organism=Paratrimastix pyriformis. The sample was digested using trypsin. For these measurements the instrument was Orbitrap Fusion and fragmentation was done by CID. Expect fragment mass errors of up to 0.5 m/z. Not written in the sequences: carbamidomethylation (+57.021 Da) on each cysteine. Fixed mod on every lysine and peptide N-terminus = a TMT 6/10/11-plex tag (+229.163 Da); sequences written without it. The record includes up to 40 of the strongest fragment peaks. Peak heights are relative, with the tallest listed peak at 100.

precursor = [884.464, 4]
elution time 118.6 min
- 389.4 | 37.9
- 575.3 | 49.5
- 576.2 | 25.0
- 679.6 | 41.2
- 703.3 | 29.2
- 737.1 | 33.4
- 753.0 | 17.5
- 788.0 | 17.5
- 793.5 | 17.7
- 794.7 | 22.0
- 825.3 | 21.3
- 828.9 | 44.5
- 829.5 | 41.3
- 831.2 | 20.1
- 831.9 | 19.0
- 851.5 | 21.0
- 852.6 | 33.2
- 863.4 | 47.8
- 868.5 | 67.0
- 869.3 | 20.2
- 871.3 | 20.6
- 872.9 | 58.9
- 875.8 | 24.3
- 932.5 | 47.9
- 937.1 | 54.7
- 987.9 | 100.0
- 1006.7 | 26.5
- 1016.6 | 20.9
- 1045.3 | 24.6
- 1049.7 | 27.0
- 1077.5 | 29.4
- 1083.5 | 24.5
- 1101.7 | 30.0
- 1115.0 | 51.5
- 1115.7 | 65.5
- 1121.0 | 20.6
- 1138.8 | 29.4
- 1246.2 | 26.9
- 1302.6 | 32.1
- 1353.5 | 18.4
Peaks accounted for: 389.4 [y3]; 575.3 [y5]; 576.2 [y5 13C]; 679.6 [b9(2+)]; 703.3 [y6]; 737.1 [b10(2+)]; 753.0 [y13(2+)]; 793.5 [b11(2+)]; 828.9 [b12(2+)]; 831.2 [y7]; 831.9 [y15(2+)]; 872.9 [b13(2+)]; 932.5 [y8]; 937.1 [b14(2+)]; 987.9 [b15(2+)]; 1101.7 [b18(2+)]; 1138.8 [y21(2+)]; 1302.6 [b21(2+)]
Top hit: SMKPGSVIVDLASETGGNCQLTQQGETIR - 0.99
Modified residues: only the fixed ones; Formula: C142[13C]8H254N40[15N]2O51S2; Calculated monoisotopic mass: 3533.8224 Da; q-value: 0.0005; Observed mass: 3533.827 Da; Specificity: one end was not made by the enzyme; Order taken from the database: S1-I8, G17-N18, C19-L21, G25-E26, T27-R29